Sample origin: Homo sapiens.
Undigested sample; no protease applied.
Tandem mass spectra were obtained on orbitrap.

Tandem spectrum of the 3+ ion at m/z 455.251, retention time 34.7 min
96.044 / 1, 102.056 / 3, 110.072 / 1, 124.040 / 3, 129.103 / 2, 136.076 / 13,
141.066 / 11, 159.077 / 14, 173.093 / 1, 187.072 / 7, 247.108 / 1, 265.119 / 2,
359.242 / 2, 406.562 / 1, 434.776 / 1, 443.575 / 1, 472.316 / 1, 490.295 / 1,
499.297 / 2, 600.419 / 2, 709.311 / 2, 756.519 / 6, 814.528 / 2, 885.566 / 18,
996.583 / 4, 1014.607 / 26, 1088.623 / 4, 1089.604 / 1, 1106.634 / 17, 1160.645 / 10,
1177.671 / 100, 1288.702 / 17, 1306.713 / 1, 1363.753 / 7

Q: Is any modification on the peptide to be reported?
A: Negative.

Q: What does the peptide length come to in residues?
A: 11 residues long.

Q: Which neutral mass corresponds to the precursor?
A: Multiplying (m/z − 1.00728) by 3 gives a neutral mass of 1362.731 Da.

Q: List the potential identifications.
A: GEYEERKLIRA, 0.99

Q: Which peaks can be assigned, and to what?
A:
E immonium: 102.06
Y immonium: 136.08
a2+: 159.08
b2+: 187.07
y3+: 359.24
y7-NH3++: 434.78
y8-NH3++: 499.30
y5+: 600.42
y6+: 756.52
y7+: 885.57
y8+: 1014.61
y9-NH3+: 1160.65
y9+: 1177.67
y10-H2O+: 1288.70
y10+: 1306.71

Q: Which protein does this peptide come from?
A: Smoothelin (SMTN, P53814), residues 103 to 113.

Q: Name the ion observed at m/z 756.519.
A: The signal at m/z 756.519 is annotated y6+: the last 6 residues (RKLIRA), charge 1+.